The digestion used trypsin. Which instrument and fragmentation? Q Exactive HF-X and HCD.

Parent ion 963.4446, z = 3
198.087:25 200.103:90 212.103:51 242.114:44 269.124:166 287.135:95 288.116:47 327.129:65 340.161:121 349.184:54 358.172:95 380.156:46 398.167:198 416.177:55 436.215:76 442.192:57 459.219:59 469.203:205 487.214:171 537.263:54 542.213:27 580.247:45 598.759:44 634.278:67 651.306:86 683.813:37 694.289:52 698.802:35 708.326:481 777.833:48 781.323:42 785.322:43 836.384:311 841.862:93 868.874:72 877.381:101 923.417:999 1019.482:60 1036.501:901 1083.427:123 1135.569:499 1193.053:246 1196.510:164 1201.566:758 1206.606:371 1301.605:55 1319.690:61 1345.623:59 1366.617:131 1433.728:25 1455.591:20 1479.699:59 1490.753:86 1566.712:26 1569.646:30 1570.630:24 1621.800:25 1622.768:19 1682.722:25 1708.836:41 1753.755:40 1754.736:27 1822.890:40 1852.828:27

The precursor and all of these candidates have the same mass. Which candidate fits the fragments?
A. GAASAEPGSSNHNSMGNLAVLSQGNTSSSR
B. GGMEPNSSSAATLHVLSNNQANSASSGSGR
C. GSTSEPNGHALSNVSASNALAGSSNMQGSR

(A)

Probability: 0.99
Fragment assignments:
- y_3, 349.18
- y_4, 436.22
- y_5, 537.26
- y_6, 651.31
- y_7, 708.33
- y_8, 836.38
- y_9, 923.42
- y_10, 1036.50
- y_11, 1135.57
- y_12, 1206.61
- y_13, 1319.69
- y_14, 1433.73
- y_15, 1490.75
- y_16, 1621.80
- y_17, 1708.84
- y_24^2+, 1201.57
- y_26^2+, 1301.61
- b_3, 200.10
- b_4, 287.14
- b_5, 358.17
- b_6, 487.21
- b_16, 1455.59
- b_17, 1569.65
- b_17^2+, 785.32
- b_18, 1682.72
- b_18^2+, 841.86
- b_19, 1753.76
- b_19^2+, 877.38
- b_20, 1852.83
- y_10-NH3, 1019.48
- y_24-NH3^2+, 1193.05
- b_4-H2O, 269.12
- b_5-H2O, 340.16
- b_6-H2O, 469.20
- b_19-NH3^2+, 868.87
- a_6, 459.22
- PGS internal, 242.11
- PGSSNH internal, 580.25